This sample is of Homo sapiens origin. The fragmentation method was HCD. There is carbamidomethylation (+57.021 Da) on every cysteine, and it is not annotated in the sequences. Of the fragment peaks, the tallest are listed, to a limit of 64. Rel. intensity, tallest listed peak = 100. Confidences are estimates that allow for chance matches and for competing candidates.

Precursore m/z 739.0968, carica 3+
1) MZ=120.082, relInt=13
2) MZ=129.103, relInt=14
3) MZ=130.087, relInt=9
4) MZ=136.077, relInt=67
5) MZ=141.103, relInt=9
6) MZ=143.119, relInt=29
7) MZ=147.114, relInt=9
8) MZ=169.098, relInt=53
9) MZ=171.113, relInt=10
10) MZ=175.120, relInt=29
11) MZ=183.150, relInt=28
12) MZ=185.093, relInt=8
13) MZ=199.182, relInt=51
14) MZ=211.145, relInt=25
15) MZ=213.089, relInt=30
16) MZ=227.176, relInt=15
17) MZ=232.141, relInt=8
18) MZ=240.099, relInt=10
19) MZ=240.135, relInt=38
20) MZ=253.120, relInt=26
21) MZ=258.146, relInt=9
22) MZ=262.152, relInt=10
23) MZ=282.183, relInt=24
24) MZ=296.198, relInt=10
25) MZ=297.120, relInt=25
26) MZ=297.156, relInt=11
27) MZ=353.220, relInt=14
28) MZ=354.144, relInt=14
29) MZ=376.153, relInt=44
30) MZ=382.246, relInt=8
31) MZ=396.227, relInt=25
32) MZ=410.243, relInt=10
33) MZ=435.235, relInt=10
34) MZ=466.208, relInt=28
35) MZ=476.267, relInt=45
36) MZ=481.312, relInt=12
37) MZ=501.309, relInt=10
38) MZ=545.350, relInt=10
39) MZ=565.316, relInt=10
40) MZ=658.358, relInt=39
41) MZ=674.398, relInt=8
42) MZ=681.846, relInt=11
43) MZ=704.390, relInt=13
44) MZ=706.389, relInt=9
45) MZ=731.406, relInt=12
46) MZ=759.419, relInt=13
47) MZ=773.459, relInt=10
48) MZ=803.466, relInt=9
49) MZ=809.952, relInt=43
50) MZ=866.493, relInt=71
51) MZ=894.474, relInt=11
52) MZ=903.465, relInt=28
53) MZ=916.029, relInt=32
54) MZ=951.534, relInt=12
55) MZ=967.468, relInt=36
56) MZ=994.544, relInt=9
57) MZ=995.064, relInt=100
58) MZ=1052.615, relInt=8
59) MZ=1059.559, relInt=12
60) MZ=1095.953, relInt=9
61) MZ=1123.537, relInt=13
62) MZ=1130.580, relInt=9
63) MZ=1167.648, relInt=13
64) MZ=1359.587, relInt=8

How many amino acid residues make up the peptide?
A total of 20 residues.

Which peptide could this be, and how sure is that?
LLSAVLTGHRHEKVEAVLSR
Chance of being right: 99%

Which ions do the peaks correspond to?
y1 175.12, a2 199.18, b2 227.18, internal SAV-H2O 240.14, internal SAV 258.15, y2 262.15, b3-H2O 296.20, y5 545.35, y6 674.40, y13 2+ 759.42, y7 773.46, y14 2+ 809.95, y15 2+ 866.49, y16 2+ 916.03, y17 2+ 951.53, y18 2+ 995.06, y10 1167.65